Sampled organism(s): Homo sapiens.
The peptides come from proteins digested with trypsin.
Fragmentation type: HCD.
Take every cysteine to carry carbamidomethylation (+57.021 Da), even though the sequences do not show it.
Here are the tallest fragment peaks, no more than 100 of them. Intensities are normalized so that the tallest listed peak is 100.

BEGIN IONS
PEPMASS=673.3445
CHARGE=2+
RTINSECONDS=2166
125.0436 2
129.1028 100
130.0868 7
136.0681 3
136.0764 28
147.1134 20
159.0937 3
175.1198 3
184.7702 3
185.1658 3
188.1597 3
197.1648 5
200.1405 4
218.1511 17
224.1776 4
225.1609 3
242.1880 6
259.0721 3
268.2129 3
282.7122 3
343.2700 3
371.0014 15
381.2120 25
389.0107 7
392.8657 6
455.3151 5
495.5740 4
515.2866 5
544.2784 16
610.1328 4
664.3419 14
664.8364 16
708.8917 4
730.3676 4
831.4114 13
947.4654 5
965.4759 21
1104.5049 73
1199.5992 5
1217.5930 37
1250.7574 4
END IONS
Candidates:
1. KLGTDTWYYAK [99%]
Modified residues: none
Cleavages seen: 8 of 10
Matched peaks:
147.1134 y1
218.1511 y2
381.2120 y3
544.2784 y4
730.3676 y5
831.4114 y6
1104.5049 y9
1217.5930 y10
242.1880 b2
515.2866 b5
965.4759 b8
129.1028 y1-H2O
130.0868 y1-NH3
200.1405 y2-H2O
224.1776 b2-H2O
225.1609 b2-NH3
947.4654 b8-H2O
664.3419 parent-H2O++
664.8364 parent-NH3++
136.0764 Imm-Y
159.0937 Imm-W